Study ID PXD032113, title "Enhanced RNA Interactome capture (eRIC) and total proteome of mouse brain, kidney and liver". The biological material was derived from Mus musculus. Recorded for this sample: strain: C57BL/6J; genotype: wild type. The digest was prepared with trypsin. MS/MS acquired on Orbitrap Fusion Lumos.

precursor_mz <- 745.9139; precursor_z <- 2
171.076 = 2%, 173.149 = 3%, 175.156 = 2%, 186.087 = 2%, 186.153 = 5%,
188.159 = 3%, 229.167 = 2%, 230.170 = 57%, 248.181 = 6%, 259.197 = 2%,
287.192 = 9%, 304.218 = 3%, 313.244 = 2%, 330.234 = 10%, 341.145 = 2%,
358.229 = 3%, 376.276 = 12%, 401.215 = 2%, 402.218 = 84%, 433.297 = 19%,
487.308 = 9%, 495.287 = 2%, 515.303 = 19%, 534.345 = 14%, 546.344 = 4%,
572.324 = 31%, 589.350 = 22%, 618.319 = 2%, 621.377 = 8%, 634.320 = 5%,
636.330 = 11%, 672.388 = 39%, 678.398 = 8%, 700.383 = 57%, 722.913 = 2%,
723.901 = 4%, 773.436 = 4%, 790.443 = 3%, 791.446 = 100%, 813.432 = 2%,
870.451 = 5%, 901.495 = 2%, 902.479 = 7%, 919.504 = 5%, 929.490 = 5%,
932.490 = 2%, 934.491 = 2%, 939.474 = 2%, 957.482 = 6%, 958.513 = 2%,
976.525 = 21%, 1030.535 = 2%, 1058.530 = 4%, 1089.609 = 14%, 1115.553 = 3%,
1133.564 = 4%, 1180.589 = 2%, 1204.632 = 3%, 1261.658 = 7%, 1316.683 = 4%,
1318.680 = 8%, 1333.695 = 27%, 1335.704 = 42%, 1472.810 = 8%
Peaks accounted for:
376.276 → y1
433.297 → y2
534.345 → y3
621.377 → y4
678.398 → y5
791.446 → y6
919.504 → y7
976.525 → y8
1089.609 → y9
1204.632 → y10
287.192 → b1
402.218 → b2
515.303 → b3
572.324 → b4
700.383 → b5
813.432 → b6
870.451 → b7
957.482 → b8
1058.530 → b9
1115.553 → b10
773.436 → y6-18
901.495 → y7-18
902.479 → y7-17
958.513 → y8-18
939.474 → b8-18
259.197 → a1
487.308 → a3
672.388 → a5
929.490 → a8
1030.535 → a9
171.076 → int(P[+15.9949]G)
186.087 → int(GQ)
230.170 → cleaved tag
First choice: [+229.1629]-GDIGQP[+15.9949]GSTGK[+229.1629]
Confidence: 90%
Mods: a TMT 6/10/11-plex tag on the N-terminus, oxidation on P6 and a TMT 6/10/11-plex tag on K11; Chemical formula: C57[13C]8H109N15[15N]2O22; Explained intensity: 73%; Backbone bonds with an ion: 10 of 10; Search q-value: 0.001; Taxon: Mus musculus